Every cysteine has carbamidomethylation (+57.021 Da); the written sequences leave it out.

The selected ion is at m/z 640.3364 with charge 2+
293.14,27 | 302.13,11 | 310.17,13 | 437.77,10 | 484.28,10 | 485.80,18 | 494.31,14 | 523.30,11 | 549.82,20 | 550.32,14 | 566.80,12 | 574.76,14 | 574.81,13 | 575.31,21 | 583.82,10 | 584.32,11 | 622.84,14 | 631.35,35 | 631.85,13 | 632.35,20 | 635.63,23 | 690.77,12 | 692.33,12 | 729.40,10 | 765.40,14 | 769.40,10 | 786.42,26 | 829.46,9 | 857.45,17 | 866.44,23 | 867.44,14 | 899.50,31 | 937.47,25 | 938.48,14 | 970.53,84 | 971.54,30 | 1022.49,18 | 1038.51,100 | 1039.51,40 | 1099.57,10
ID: IQTATRDLAQY (firm)
Mods: none | Chemical formula: C55H90N16O19 | Calculated monoisotopic mass: 1278.6568 Da | Precursor error: +1.1 ppm | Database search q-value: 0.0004 | Organism: Homo sapiens | Precursor neutral mass: 1278.658 Da | Order taken from the database: R6-D7
Fragment matches:
| m/z | ion |
|---|---|
| 310.17 | y2+ |
| 494.31 | y4+ |
| 765.40 | y6+ |
| 866.44 | y7+ |
| 937.47 | y8+ |
| 1038.51 | y9+ |
| 583.82 | y10++ |
| 786.42 | b7+ |
| 899.50 | b8+ |
| 970.53 | b9+ |
| 485.80 | b9++ |
| 549.82 | b10++ |
| 293.14 | y2-NH3+ |
| 769.40 | b7-NH3+ |
| 631.35 | precursor-H2O++ |
| 867.44 | y7+ M+1 |
| 938.48 | y8+ M+1 |
| 971.54 | b9+ M+1 |
| 1039.51 | y9+ M+1 |

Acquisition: The sample was taken from Homo sapiens. Retina homogenised, reduced/alkylated, in-solution digestion with trypsin, chymotrypsin or LysC+AspN; Evosep One C18 (30 samples/day), timsTOF Pro 2, positive mode dda-PASEF. Sample details: material: neural retina; clinical group: healthy (no visual impairment). Protease: chymotrypsin. Measurements were performed with timsTOF Pro 2 as the instrument. Fragments were measured at unit resolution, so match them within 0.5 m/z.